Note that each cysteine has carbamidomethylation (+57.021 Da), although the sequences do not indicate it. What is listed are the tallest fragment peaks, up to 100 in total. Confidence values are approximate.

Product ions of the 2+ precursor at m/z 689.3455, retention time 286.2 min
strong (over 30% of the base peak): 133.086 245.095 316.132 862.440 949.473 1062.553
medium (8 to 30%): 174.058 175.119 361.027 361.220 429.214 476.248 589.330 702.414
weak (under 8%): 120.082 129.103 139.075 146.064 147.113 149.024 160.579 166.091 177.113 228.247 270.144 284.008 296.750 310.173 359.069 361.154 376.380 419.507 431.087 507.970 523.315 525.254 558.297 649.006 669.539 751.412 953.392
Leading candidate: (ac)-MAALSCLLDSVR
Estimated confidence: 99%
Chemical formula: C57H100N16O19S2 | Mass error: -2.0 ppm | Cleavages seen: 10 of 11 | From protein: Outer dense fiber protein 1 (ODF1, Q14990) | Residues: 1-12 | Order not shown by the fragments: S10-V11
What each peak is:
- 245.095: b2
- 949.473: y8
- 316.132: b3
- 862.440: y7
- 1062.553: y9
- 174.058: b1
- 175.119: y1
- 476.248: y4
- 361.220: y3
- 589.330: y5
- 702.414: y6
- 429.214: b4
- 146.064: a1
- 361.154: int. LSC
- 558.297: y10-H2O 2+

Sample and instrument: Source organism: Homo sapiens. The sample: material: ejaculated spermatozoa. Cleaved with trypsin. Fragmentation type: HCD.